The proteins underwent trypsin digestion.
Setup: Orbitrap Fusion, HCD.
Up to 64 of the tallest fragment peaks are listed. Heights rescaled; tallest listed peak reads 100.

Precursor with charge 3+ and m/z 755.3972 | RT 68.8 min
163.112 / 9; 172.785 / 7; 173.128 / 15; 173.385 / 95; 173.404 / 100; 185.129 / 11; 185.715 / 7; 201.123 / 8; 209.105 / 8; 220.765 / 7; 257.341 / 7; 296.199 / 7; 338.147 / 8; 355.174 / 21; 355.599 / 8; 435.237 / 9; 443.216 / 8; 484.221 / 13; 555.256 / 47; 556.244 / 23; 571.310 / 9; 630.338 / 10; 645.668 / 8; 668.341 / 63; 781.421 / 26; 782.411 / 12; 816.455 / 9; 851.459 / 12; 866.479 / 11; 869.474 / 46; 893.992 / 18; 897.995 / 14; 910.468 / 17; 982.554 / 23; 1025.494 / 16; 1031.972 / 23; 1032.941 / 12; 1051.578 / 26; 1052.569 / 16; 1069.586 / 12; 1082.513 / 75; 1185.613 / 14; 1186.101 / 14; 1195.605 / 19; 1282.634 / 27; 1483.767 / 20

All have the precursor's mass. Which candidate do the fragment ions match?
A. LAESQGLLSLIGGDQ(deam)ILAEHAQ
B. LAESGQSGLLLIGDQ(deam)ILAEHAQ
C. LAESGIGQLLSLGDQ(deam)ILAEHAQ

C: LAESGIGQLLSLGDQ(deam)ILAEHAQ. Matched b and y ions by option: 10 for A, 12 for B and 16 for C.

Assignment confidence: 0.98
Identified fragments: 173.128 [internal LS-CO], 185.129 [b2], 201.123 [internal LS], 209.105 [internal HA], 338.147 [y3-NH3], 355.174 [y3], 484.221 [y4], 555.256 [y5], 571.310 [b6], 668.341 [y6], 781.421 [y7], 851.459 [b9-H2O], 869.474 [b9], 910.468 [y8], 982.554 [b10], 1025.494 [y9], 1051.578 [b11-H2O], 1052.569 [b11-NH3], 1069.586 [b11], 1082.513 [y10], 1195.605 [y11], 1282.634 [y12], 1483.767 [b15]